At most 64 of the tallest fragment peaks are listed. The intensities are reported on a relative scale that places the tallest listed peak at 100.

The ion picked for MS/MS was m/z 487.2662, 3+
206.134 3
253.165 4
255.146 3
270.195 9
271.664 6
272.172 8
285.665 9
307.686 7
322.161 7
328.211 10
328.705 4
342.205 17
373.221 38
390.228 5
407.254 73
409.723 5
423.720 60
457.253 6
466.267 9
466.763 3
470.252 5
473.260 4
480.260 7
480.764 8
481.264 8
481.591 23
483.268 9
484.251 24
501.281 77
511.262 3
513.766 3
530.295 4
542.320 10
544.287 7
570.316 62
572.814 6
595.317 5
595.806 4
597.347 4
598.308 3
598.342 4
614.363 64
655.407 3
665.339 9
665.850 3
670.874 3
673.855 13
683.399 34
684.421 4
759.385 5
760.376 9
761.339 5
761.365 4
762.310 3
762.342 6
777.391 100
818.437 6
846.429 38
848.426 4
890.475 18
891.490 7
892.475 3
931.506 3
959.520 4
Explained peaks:
| m/z | ion |
|---|---|
| 272.17 | y2 +PR |
| 373.22 | y3 +T |
| 501.28 | y4 +Q |
| 614.36 | y5 +L |
| 307.69 | y5++ |
| 777.39 | y6 +M(diox) |
| 890.48 | y7 +L |
| 595.81 | y9++ +HY |
| 673.86 | y10++ +R |
| 270.20 | b2 +IR |
| 407.25 | b3 +H |
| 570.32 | b4 +Y |
| 285.67 | b4++ |
| 683.40 | b5 +L |
| 342.21 | b5++ |
| 846.43 | b6 +M(diox) |
| 423.72 | b6++ |
| 959.52 | b7 +L |
| 480.26 | b7++ |
| 544.29 | b8++ +Q |
| 255.15 | y2-NH3 |
| 483.27 | y4-H2O |
| 484.25 | y4-NH3 |
| 597.35 | y5-NH3 |
| 759.39 | y6-H2O |
| 760.38 | y6-NH3 |
| 665.34 | y10-NH3++ |
| 253.17 | b2-NH3 |
| 390.23 | b3-NH3 |
| 542.32 | a4 |
| 655.41 | a5 |
| 818.44 | a6 |
| 481.26 | p-H2O+++ |
| 481.59 | p-NH3+++ |
Interpretation: IRHYLM(diox)LQTPR (prob. 90%)
Modified residues: dioxidation on M6
Molecular formula: C64H106N20O17S
Calculated mass: 1458.7766 Da
Error: +0.1 ppm
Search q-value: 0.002
Protein match: MGC140461 protein (MGC140461, A4IF76)
Protein's organism: Bos taurus
Order not fixed by the main ion series: P10-R11

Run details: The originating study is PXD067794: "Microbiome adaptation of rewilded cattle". The sample was taken from Bos taurus. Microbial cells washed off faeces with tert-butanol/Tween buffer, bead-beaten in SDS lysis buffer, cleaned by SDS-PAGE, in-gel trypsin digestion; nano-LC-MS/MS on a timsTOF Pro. Sample details: material: feces; setting: rewilded free-ranging herd, forest and coastal foraging; extract: microbial cell protein, in-gel tryptic digest. The proteins underwent trypsin digestion. Spectra were acquired on timsTOF Pro.